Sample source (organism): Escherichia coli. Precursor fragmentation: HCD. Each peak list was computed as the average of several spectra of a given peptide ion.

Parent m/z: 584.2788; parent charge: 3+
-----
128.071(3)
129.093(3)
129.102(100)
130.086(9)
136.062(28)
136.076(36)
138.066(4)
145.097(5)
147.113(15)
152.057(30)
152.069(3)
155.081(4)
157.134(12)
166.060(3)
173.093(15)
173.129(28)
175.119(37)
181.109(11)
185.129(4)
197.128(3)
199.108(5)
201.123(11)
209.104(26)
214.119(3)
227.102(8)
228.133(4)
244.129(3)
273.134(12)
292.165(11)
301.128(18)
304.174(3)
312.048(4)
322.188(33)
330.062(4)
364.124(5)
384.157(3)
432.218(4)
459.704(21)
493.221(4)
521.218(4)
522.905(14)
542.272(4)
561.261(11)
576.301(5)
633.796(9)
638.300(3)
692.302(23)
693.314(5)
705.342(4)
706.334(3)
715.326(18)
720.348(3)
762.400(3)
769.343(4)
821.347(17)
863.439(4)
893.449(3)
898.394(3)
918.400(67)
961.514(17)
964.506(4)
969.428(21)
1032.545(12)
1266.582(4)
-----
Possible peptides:
1. LAHYGYKPEMEQER [99%]
Elemental formula: C77H115N21O24S
Monoisotopic mass: 1749.8145 Da
Matched intensity: 42%
Cleavages seen: 11 of 13
Source protein: HTH-type transcriptional regulator GntR (gntR, P0ACP5)
Protein positions: 98-111
Species: Escherichia coli
Residues whose order the peaks leave open: L1-A2, Q12-E13
Ion assignments:
-----
128.071(3) none
129.093(3) none
129.102(100) none
130.086(9) none
136.062(28) none
136.076(36) immonium Y
138.066(4) none
145.097(5) none
147.113(15) none
152.057(30) none
152.069(3) none
155.081(4) none
157.134(12) a2
166.060(3) none
173.093(15) none
173.129(28) none
175.119(37) y1
181.109(11) none
185.129(4) b2
197.128(3) none
199.108(5) none
201.123(11) none
209.104(26) none
214.119(3) none
227.102(8) none
228.133(4) none
244.129(3) none
273.134(12) none
292.165(11) none
301.128(18) none
304.174(3) b3-H2O
312.048(4) none
322.188(33) b3
330.062(4) none
364.124(5) none
384.157(3) int. YGY
432.218(4) y3
459.704(21) y7++
493.221(4) none
521.218(4) int. HYGY
522.905(14) y12+++
542.272(4) b5
561.261(11) y4
576.301(5) none
633.796(9) y10++
638.300(3) none
692.302(23) y5
693.314(5) y5 M+1
705.342(4) b6
706.334(3) b6 M+1
715.326(18) y11++
720.348(3) none
762.400(3) none
769.343(4) none
821.347(17) y6
863.439(4) none
893.449(3) none
898.394(3) none
918.400(67) y7
961.514(17) none
964.506(4) none
969.428(21) none
1032.545(12) none
1266.582(4) y10
-----